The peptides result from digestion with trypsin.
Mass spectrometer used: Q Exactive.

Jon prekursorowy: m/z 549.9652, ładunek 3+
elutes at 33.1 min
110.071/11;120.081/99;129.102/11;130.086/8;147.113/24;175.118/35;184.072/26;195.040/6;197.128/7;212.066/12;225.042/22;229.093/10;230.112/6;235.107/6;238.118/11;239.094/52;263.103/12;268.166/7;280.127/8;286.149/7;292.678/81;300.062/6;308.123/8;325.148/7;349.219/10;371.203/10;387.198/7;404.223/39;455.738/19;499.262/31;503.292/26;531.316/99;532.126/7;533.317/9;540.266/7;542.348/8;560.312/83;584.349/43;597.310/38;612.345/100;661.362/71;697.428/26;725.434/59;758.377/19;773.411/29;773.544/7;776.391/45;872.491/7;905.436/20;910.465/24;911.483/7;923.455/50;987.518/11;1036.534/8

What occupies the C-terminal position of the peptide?
R, arginine.

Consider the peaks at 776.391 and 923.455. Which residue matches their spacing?
gap=147.064; residue=phenylalanine (F); residue mass=147.068

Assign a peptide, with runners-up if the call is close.
1. VDRQIIFDTGVTQR (0.99)

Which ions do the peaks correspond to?
y(1) 175.118, y(3) 404.223, y(4) 503.292, y(5) 560.312, y(6) 661.362, y(7) 776.391, y(8) 923.455, y(9) 1036.534, b(3) 371.203, b(4) 499.262, b(5) 612.345, b(6) 725.434, b(7) 872.491, b(8) 987.518, y(2)-NH3 286.149, y(3)-NH3 387.198, y(7)-H2O 758.377, y(8)-H2O 905.436, a(5) 584.349, int TQ 230.112, int FD-CO 235.107, int FD 263.103, F immonium 120.081